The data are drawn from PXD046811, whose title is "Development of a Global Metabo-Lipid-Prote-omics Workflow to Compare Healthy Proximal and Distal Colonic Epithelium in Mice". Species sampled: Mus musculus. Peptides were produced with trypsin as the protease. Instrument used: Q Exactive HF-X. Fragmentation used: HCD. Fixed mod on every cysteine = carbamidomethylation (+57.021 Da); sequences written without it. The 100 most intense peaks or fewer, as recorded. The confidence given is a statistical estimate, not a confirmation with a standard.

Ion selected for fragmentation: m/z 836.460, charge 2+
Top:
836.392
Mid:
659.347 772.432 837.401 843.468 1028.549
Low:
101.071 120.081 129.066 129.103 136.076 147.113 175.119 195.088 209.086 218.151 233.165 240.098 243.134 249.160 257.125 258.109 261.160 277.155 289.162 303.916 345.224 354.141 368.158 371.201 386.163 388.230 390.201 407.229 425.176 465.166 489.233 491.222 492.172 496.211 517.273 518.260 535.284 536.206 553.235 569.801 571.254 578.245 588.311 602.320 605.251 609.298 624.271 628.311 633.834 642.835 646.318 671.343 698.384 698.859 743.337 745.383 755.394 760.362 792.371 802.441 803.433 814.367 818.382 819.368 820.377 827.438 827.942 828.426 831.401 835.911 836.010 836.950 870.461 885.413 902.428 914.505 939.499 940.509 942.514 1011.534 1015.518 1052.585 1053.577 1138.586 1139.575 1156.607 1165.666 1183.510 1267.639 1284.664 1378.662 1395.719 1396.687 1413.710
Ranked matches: {"YLETLLHSQQQLAK": 0.90}
PTMs: none | Explained intensity: 4% | Bond coverage: 8 of 13 | Organism: Mus musculus | Neutral mass: 1670.905 Da
Explained peaks: [(939.499, "y8"), (1052.585, "y9"), (249.160, "a2"), (802.441, "y7"), (277.155, "b2"), (129.103, "y1-H2O"), (940.509, "y8 M+1"), (218.151, "y2"), (136.076, "imm(Y)"), (147.113, "y1"), (698.384, "y12++"), (101.071, "imm(Q)"), (489.233, "b4-H2O"), (1165.666, "y10"), (671.343, "b11++"), (870.461, "b7"), (602.320, "b5-H2O")]
Apparently also in the isolation window: FLEQQNAALAAEVNR, 2+, precursor 837.44. Ions: y1 175.119, b2 261.160, y2 289.162, y3 388.230, b3 390.201, y4 517.273, b4 518.260, y5 588.311, b5 646.318, y6 659.347, b6 760.362, y7 772.432, b7 831.401, y8 843.468, y9 914.505, b9 1015.518, y10 1028.549, y11 1156.607, y12 1284.664, y13 1413.710